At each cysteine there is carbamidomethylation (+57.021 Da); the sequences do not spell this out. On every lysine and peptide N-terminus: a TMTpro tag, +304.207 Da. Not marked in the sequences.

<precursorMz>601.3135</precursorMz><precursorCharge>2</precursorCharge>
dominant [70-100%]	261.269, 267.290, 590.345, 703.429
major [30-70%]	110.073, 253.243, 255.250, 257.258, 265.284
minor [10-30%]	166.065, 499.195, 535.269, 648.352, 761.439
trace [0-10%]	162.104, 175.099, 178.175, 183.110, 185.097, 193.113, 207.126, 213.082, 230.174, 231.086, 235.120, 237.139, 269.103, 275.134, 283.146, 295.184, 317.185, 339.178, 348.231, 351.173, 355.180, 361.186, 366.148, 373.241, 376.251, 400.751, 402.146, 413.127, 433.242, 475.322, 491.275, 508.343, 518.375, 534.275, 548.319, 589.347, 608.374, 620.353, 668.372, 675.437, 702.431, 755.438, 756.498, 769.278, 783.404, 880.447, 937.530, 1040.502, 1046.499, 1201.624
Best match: AVDIPHMD 0.98
Modifications: only the fixed ones | Monoisotopic mass: 1200.6133 Da | Precursor mass error: -0.7 ppm | Backbone bonds with an ion: 5 of 7 | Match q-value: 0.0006 | Observed mass: 1200.612 Da | Order not fixed by the main ion series: H6-D8
Interpreted peaks: H immonium at 110.073, b1+ at 376.251, y3+ at 402.146, b2+ at 475.322, y4+ at 499.195, b3+ at 590.345, a4+ at 675.437, b4+ at 703.429, precursor+ at 1201.624

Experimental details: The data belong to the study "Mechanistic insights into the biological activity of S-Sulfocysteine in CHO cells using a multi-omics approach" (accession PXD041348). The analysed material came from Cricetulus griseus. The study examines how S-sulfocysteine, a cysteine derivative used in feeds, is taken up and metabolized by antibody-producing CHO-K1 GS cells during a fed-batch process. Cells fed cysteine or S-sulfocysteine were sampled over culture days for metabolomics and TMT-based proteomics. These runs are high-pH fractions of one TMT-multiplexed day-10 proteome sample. Recorded for this sample: run type: fraction series; strain: CHO-K1 GS; material: cells; extract: tryptic peptides, high pH reversed-phase fraction; fraction: fraction 1. Protease: trypsin. Note that the instrument was timsTOF Pro.